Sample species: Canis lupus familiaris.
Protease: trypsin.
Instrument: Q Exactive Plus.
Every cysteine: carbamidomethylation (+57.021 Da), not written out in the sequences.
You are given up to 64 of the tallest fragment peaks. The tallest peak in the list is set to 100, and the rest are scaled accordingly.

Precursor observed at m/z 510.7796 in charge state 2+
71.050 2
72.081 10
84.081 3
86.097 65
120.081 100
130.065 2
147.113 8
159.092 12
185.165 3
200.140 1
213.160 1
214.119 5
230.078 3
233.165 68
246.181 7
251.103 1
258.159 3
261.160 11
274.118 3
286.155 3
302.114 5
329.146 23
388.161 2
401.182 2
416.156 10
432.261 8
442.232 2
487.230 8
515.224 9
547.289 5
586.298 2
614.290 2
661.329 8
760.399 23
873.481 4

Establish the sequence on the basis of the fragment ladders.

The uncharged mass of the precursor at m/z 510.7796 (2+) is 1019.545 Da.

y series | from C-terminus | start H2O + H+ (19.018):
y1 147.113: +128.095 = K
y2 246.181: +99.068 = V
y3 432.261: +186.080 = W
y4 547.289: +115.028 = D
y5 661.329: +114.040 = N
y6 760.399: +99.070 = V
y7 873.481: +113.082 = L/I
From the final y ion to the full peptide (MH+): 147.07 = F

Assigned peptide FIVNDWVK, theoretical mass 1019.544 Da. The masses do not tell L from I, so that choice is not read from the ladders.

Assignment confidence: high, 99%
Annotation: 72.081: immonium V, 84.081: immonium K-NH3, 86.097: immonium L/I, 120.081: immonium F, 147.113: y1, 159.092: immonium W, 185.165: internal IV-CO, 213.160: internal IV, 214.119: internal VN, 230.078: internal ND, 233.165: a2, 246.181: y2, 258.159: internal WV-CO, 261.160: b2, 274.118: internal DW-CO, 286.155: internal WV, 302.114: internal DW, 329.146: internal VND, 401.182: internal DWV, 416.156: internal NDW, 432.261: y3, 442.232: internal IVND, 515.224: internal VNDW, 547.289: y4, 661.329: y5, 760.399: y6, 873.481: y7